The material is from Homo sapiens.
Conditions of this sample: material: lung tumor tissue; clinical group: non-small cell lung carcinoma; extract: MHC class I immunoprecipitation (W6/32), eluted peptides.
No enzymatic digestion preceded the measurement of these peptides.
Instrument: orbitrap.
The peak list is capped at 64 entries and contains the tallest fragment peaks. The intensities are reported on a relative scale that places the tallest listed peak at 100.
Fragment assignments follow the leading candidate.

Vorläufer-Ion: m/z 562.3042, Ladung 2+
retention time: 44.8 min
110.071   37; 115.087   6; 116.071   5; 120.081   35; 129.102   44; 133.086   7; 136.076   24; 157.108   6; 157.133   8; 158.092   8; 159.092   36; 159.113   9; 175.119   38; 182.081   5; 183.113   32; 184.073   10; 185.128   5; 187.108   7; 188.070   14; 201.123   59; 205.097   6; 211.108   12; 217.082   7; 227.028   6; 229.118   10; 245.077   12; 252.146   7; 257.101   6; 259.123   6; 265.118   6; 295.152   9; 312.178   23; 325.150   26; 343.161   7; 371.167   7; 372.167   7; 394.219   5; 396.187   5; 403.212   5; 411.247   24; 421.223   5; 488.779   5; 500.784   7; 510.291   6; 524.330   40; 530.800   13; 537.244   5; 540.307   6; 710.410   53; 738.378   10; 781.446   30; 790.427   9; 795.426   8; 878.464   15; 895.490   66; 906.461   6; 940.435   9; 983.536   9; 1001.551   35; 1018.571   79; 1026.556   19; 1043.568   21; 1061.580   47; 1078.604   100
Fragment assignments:
175.119: y_1 +R
312.178: y_2 +H
411.247: y_3 +V
524.330: y_4 +L
710.410: y_5 +W
781.446: y_6 +A
895.490: y_7 +N
229.118: b_2 +EV
343.161: b_3 +N
157.108: y_1-H2O
158.092: y_1-NH3
295.152: y_2-NH3
394.219: y_3-NH3
878.464: y_7-NH3
211.108: b_2-H2O
325.150: b_3-H2O
396.187: b_4-H2O
201.123: a_2
372.167: internal NAW
110.071: Imm-H
159.092: Imm-W
Proposed peptides: {"EVNAWLVHR": "99%"}
Monoisotopic mass: 1122.5934 Da | Explained intensity: 43% | Backbone bonds with an ion: 7 of 8 | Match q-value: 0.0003 | Protein: Endoplasmic reticulum membrane sensor NFE2L1 (NFE2L1, Q14494) | Neutral mass: 1122.594 Da | Stretches of unproven order: E1-V2